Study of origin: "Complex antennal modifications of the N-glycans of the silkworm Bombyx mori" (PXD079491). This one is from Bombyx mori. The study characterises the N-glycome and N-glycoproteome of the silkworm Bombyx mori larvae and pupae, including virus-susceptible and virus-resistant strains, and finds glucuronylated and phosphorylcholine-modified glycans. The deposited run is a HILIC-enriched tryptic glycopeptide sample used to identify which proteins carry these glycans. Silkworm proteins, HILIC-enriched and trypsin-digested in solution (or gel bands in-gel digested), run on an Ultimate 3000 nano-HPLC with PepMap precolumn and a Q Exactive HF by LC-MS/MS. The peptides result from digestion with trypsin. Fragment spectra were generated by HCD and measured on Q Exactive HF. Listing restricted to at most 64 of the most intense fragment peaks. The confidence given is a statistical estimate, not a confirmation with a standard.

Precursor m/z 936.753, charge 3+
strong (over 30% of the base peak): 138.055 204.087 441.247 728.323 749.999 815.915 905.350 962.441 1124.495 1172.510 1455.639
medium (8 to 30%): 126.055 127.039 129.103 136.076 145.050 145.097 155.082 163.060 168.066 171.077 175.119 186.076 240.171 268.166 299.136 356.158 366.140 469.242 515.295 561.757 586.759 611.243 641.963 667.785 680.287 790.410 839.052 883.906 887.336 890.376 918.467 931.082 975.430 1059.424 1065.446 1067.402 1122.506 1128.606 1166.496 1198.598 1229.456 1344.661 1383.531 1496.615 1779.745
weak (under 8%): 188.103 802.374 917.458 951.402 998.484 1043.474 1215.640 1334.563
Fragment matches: no assignments
Interpretation: not identified
Neutral mass: 2807.237 Da